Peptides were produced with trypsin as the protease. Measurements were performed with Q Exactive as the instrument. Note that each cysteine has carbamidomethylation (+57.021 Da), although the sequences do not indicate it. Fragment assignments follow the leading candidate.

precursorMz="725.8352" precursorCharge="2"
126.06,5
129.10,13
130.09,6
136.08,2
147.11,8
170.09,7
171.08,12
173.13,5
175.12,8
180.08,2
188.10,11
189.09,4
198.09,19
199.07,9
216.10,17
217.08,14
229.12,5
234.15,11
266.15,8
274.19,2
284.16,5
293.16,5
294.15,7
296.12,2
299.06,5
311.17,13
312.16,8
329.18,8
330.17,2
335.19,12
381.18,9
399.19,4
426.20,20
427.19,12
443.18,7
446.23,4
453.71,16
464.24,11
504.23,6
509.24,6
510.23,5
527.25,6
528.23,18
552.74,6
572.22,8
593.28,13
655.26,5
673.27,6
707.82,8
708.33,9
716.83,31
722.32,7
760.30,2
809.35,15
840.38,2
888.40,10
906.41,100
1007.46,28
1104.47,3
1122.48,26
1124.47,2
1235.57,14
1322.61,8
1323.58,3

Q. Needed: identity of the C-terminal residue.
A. Lysine (K).

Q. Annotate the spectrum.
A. y1-H2O = 129.10; y1-NH3 = 130.09; y1 = 147.11; int(TS-H2O) = 171.08; a2 = 188.10; int(TS) = 189.09; b2-H2O = 198.09; b2-NH3 = 199.07; b2 = 216.10; int(DT) = 217.08; int(LD) = 229.12; y2 = 234.15; b3-H2O = 311.17; b3-NH3 = 312.16; b3 = 329.18; y3 = 335.19; b4-H2O = 426.20; b4-NH3 = 427.19; int(PSEE) = 443.18; y4-H2O = 446.23; y8 2+ = 453.71; y4 = 464.24; y9 2+ = 504.23; b5-H2O = 527.25; b5-NH3 = 528.23; y10-H2O 2+ = 552.74; int(PSEEE) = 572.22; y5 = 593.28; int(PSEEET) = 673.27; p-H2O 2+ = 716.83; y6 = 722.32; y7 = 809.35; b8-H2O = 840.38; y8-H2O = 888.40; y8 = 906.41; y9 = 1007.46; y10-H2O = 1104.47; y10 = 1122.48; y11 = 1235.57; y12 = 1322.61

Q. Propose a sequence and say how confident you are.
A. QSLDTPSEEETSK, 99%

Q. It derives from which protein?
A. Similarity to heat shock protein (Q9FND5), residues 1516 to 1528; number of other genes with the same peptide: 5.

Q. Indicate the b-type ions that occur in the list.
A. b2 and b3.

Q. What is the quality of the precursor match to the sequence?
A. The calculated m/z equals 725.8308; accordingly, the error equals +6.0 ppm.